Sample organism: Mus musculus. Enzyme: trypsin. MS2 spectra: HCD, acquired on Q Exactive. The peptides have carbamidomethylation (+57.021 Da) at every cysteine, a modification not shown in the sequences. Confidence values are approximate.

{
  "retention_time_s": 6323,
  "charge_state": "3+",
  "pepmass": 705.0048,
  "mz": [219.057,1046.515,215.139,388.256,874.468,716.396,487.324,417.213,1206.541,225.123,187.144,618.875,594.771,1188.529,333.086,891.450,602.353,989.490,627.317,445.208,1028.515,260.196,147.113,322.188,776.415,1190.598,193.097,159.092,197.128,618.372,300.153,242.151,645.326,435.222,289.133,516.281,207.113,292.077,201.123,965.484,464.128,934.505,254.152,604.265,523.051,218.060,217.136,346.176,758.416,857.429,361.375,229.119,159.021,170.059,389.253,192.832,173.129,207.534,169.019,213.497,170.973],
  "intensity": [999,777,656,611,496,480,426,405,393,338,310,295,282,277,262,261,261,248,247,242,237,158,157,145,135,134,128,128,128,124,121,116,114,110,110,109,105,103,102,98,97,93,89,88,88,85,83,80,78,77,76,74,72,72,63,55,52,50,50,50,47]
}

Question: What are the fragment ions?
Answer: y1 +K (147.113), y2 +L (260.196), y4 +GA (388.256), y5 +V (487.324), y6 +D (602.353), y7 +N (716.396), y9 +GT (874.468), y10 +D (989.490), y11 +G (1046.515), y12 +C (1206.541), b3 +ELG (300.153), b7 (776.415), y9-NH3 (857.429), y11-H2O (1028.515), y12-H2O (1188.529), y12-H2O²⁺ (594.771), b2-H2O (225.123), b4-H2O (445.208), b6-H2O (645.326), b7-H2O (758.416), a2 (215.139), internal VT-CO (173.129), internal VT (201.123), internal CG (218.060), internal GAL (242.151), internal MC (292.077), internal CGD (333.086), internal MCGD (464.128)

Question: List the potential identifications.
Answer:
1. ELGYVTLMCGDGTNDVGALK (99%)

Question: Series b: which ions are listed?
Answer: b3 and b7.

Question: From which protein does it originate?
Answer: Endoplasmic reticulum transmembrane helix translocase (Atp13a1, Q9EPE9), residues 851 to 870; the same sequence is also encoded elsewhere (other genes: 1).

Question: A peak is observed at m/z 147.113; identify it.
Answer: The peak at m/z 147.113 comes from y1, that is, the last residue (K), charge 1+.

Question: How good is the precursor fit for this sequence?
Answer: The calculated m/z is 705.0029, so the error is +2.8 ppm.